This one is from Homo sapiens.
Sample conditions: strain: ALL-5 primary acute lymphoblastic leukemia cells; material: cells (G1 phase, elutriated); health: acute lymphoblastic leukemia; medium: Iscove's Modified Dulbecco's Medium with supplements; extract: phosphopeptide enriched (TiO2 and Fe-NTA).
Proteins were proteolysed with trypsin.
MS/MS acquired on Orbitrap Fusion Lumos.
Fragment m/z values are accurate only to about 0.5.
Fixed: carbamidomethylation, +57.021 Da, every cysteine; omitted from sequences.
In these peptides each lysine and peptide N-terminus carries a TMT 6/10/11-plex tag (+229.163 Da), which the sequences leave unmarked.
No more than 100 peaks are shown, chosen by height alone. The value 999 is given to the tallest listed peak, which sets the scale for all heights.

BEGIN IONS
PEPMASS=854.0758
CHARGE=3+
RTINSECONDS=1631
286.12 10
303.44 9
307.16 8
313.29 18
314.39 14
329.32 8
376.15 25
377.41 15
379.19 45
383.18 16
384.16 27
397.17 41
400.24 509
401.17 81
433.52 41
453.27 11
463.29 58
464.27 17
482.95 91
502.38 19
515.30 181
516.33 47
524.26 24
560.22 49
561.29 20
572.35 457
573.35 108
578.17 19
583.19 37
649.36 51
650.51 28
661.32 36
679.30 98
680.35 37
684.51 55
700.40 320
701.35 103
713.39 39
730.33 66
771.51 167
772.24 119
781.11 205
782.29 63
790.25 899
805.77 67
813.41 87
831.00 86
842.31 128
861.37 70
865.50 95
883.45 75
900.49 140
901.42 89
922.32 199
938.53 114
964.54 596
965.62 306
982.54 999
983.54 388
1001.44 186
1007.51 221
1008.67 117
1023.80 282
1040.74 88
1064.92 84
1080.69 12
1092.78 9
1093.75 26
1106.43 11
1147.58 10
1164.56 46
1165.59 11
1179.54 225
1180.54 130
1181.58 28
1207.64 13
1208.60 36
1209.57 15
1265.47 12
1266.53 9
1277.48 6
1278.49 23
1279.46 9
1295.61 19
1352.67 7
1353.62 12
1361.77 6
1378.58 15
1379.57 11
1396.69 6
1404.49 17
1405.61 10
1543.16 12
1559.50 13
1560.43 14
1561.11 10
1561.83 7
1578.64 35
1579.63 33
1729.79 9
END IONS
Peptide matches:
#1 SGQS(ph)LTVPESTYTSIQGDPQR	more likely than not, 75%
#2 S(ph)GQSLTVPESTYTSIQGDPQR	less likely, 25%
Source protein: Phosphoprotein associated with glycosphingolipid-enriched microdomains 1 (PAG1, Q9NWQ8) | Residues: 330-350 | Taxon: Homo sapiens | Observed mass: 2559.206 Da
Matched peaks for the first candidate: y3 400.24, y3 iso1 401.17, y4 515.30, y4 iso1 516.33, y5 572.35, y5 iso1 573.35, b5-H3PO4 684.51, y6 700.40, y6 iso1 701.35, b12-H2O++ 771.51, y14++ 790.25, y7 813.41, b14-H2O++ or b6-H2O 865.50, b6 883.45, y8 900.49, y8 iso1 901.42, b7-H2O 964.54, b7-H2O iso1 965.62, b7 982.54, b7 iso1 983.54, y9 1001.44, b17++ 1023.80, y10 1164.56, y10 iso1 1165.59, b9 1208.60, b9 iso1 1209.57, b10 1295.61, y12 1352.67, b11 1396.69, y14 1578.64, y14 iso1 1579.63